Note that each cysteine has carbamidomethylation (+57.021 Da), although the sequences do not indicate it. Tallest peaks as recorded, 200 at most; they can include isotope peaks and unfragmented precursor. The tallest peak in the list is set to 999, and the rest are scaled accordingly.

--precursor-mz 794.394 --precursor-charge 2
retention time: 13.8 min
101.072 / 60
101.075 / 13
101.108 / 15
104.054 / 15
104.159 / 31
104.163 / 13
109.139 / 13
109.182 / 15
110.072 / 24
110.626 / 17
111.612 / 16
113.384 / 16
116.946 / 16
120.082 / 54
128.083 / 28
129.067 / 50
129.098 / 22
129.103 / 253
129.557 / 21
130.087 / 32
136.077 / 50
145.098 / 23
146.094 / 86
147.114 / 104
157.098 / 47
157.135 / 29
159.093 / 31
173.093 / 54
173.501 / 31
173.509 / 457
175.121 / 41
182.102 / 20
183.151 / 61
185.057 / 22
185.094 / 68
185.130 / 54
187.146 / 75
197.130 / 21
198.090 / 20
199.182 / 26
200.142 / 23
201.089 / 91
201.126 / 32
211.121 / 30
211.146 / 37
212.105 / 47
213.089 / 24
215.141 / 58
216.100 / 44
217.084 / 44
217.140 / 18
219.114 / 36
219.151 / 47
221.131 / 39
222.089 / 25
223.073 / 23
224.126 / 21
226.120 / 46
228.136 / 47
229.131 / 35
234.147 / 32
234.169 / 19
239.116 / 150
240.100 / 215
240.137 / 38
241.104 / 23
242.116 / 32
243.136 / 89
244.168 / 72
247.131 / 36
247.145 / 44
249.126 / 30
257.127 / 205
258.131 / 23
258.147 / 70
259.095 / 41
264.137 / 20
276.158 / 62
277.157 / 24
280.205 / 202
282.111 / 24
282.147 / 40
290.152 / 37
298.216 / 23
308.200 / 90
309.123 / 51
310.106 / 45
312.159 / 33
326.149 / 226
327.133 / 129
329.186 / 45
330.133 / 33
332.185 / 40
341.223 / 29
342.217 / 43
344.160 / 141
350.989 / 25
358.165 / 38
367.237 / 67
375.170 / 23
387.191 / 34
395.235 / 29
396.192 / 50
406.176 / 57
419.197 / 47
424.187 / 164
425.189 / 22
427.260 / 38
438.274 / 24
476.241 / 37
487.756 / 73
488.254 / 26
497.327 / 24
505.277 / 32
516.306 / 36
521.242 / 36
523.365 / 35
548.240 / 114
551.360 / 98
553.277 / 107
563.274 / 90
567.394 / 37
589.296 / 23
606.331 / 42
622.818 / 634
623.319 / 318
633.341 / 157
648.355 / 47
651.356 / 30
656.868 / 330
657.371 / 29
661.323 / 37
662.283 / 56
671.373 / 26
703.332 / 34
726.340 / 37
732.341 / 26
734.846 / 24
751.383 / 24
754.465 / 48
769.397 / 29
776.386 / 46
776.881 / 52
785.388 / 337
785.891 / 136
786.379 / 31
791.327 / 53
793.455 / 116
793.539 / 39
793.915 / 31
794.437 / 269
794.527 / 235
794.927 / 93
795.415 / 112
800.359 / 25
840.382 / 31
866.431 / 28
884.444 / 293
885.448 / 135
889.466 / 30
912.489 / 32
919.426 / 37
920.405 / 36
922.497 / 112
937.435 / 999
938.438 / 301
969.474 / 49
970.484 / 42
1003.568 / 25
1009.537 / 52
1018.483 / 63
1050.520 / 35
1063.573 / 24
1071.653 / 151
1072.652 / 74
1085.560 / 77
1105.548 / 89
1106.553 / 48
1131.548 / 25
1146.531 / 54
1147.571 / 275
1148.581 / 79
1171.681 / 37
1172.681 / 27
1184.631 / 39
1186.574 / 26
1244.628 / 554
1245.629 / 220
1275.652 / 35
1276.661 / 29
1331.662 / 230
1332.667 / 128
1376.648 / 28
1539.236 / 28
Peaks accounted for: 147.114 y1, 276.158 y2, 476.241 y4, 563.274 y5, 726.340 y6, 840.382 y7, 937.435 y8, 1050.520 y9, 1147.571 y10, 1244.628 y11, 622.818 y11++, 1331.662 y12, 257.127 b2, 344.160 b3, 651.356 b6, 129.103 y1-H2O, 130.087 y1-NH3, 258.147 y2-H2O, 387.191 y3-H2O, 919.426 y8-H2O, 920.405 y8-NH3, 239.116 b2-H2O, 240.100 b2-NH3, 326.149 b3-H2O, 327.133 b3-NH3, 424.187 b4-NH3, 521.242 b5-NH3, 633.341 b6-H2O, 101.072 a1, 229.131 a2, 785.388 precursor-H2O++, 157.098 int. SP-CO, 173.093 int. AE-CO, 183.151 int. PI-CO, 185.094 int. SP, 198.090 int. QS-H2O, 201.089 int. AE, 211.146 int. PI, 212.105 int. PN, 216.100 int. QS, 259.095 int. EE, 264.137 int. SPP-H2O, 282.147 int. SPP, 308.200 int. PPI, 330.133 int. AEE, 375.170 int. PNY, 395.235 int. SPPI, 488.254 int. IPNY, 662.283 int. PNYSAE, 101.108 imm(K), 136.077 imm(Y), 241.104 b2-NH3 isotope, 258.131 b2 isotope, 425.189 b4-NH3 isotope, 623.319 y11++ isotope, 785.891 precursor-H2O++ isotope, 938.438 y8 isotope, 1148.581 y10 isotope, 1245.629 y11 isotope, 1332.667 y12 isotope
Matches:
  QQSPPIPNYSAEEK | 99%
Share of listed intensity explained: 51% | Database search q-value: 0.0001 | Taxon: Saccharomyces cerevisiae | Residues whose order the peaks leave open: A11-E12

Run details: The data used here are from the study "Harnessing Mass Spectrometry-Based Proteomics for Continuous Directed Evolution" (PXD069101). This one is from Saccharomyces cerevisiae. Conditions of this sample: method: nano C18 LC, Orbitrap Fusion DDA, label-free. Protease: trypsin. Frag. method: HCD.